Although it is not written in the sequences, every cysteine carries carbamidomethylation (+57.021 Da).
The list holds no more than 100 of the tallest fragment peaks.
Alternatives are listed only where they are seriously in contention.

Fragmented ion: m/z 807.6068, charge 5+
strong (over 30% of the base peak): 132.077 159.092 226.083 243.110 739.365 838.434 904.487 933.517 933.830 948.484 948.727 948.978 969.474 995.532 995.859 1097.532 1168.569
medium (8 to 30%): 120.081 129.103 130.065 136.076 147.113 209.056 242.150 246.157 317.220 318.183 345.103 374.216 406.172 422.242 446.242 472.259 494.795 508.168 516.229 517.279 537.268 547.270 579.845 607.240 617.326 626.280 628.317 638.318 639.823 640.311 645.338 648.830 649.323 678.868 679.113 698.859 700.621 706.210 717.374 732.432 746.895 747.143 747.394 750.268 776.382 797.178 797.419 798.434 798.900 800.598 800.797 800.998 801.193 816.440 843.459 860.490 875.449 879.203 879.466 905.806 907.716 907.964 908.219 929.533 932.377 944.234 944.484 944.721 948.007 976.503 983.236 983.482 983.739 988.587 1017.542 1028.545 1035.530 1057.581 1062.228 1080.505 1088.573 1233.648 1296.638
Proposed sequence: NQYDNDVTVWSPQGRIHQIEYAMEAVKQGSATVGLK as its M+1 isotope
Reliability: 90%
Other contenders: -
Modifications: none | Calculated monoisotopic mass: 4031.9800 Da | Precursor neutral mass: 4032.998 Da (M+1 peak)
Assignments:
  147.11 y1
  317.22 y3
  732.43 y8
  860.49 y9
  988.59 y10
  494.80 y10^2
  579.85 y12^2
  948.01 y18^2
  904.49 y25^3
  995.53 y27^3
  1028.55 y28^3
  1062.23 y29^3
  243.11 b2
  406.17 b3
  750.27 b6
  129.10 y1-H2O
  843.46 y9-NH3
  226.08 b2-NH3
  932.38 b8-H2O
  345.10 internal DND
  508.17 internal YDND
  136.08 immonium Y
  159.09 immonium W
  995.86 y27^3 M+1

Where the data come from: Sample species: Homo sapiens. Protein cleavage by trypsin. Fragmentation mode: HCD.